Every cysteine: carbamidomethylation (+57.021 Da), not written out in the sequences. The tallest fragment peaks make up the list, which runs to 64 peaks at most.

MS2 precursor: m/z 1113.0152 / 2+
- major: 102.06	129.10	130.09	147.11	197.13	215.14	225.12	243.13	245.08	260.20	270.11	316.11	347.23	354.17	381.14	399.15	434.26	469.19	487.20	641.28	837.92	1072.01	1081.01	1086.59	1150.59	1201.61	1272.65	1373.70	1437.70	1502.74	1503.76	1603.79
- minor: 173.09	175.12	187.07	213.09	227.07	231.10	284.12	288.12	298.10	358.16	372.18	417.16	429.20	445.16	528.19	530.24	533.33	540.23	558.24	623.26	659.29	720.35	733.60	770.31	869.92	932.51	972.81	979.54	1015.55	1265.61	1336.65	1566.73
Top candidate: ELEDATETADAM[Oxidation]NREVSSLK (confidence 0.99)
Modified residues: oxidation on M12; Error: -0.3 ppm; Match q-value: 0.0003; Protein's organism: Mus musculus; Precursor neutral mass: 2224.016 Da
Peak identities:
ion	m/z
a1	102.06
y1-H2O	129.10
y1-NH3	130.09
y1	147.11
internal-AT	173.09
internal-DA	187.07
internal-TE-H2O	213.09
a2	215.14
b2-H2O	225.12
internal-ED-H2O	227.07
internal-TE	231.10
b2	243.13
internal-ED	245.08
y2	260.20
internal-DAT-H2O	270.11
internal-DAT	288.12
internal-EDA-H2O	298.10
internal-EDA	316.11
y3	347.23
b3-H2O	354.17
internal-LED	358.16
b3	372.18
internal-EDAT	417.16
internal-LEDA	429.20
y4	434.26
b4-H2O	469.19
b4	487.20
a5	530.24
y5	533.33
b5-H2O	540.23
b5	558.24
b6-H2O	641.28
b6	659.29
b7-H2O	770.31
y16-CH4SO^2	837.92
y16^2	869.92
y8	932.51
y9-CH4SO	1015.55
p-CH4SO^2	1081.01
y10-CH4SO	1086.59
y10	1150.59
y11-CH4SO	1201.61
y11	1265.61
y12-CH4SO	1272.65
y12	1336.65
y13-CH4SO	1373.70
y13	1437.70
y14-CH4SO	1502.74
y14	1566.73
y15-CH4SO	1603.79

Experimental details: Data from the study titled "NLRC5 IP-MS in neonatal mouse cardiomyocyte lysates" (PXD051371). The biological source of the sample is Mus musculus. The digesting enzyme was trypsin. Fragmentation by HCD; spectra measured on Q Exactive HF.